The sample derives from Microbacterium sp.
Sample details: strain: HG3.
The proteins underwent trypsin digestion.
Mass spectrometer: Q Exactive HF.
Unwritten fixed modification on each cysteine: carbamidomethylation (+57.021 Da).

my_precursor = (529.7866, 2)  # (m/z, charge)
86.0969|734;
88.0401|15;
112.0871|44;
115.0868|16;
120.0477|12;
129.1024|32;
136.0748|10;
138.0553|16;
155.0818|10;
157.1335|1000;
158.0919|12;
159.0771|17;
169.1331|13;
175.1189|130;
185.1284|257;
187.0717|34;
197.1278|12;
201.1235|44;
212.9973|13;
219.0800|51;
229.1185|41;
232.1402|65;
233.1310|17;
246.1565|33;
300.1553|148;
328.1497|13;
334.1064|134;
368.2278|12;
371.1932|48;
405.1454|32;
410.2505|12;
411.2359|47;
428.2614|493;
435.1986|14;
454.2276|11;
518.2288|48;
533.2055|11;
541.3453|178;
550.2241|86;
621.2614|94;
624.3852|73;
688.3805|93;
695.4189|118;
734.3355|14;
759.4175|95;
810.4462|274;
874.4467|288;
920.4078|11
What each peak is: 157.1335 (a2); 86.0969 (imm L/I); 428.2614 (y4); 874.4467 (y8); 810.4462 (y8-CH4SO); 185.1284 (b2); 541.3453 (y5); 300.1553 (b3); 334.1064 (int(DAM[Oxidation])); 175.1189 (y1); 695.4189 (y7-CH4SO); 759.4175 (y7); 688.3805 (y6); 624.3852 (y6-CH4SO); 232.1402 (y2); 219.0800 (int(AM[Oxidation])); 518.2288 (b5); 371.1932 (b4); 411.2359 (y4-NH3); 201.1235 (int(ID-CO)); 112.0871 (imm R-NH3); 229.1185 (int(ID)); 187.0717 (int(DA)); 159.0771 (int(DA-CO)); 88.0401 (imm D); 169.1331 (int(PV-CO)); 158.0919 (y1-NH3); 197.1278 (int(PV)); 410.2505 (y4-H2O); 454.2276 (b5-CH4SO)
Peptide call: AIDAM[Oxidation]IPVGR (confidence 99%)
Formula: C45H79N13O14S; Precursor mass error: -0.3 ppm; Bonds covered: 7 of 9; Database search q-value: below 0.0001; Measured neutral mass: 1057.559 Da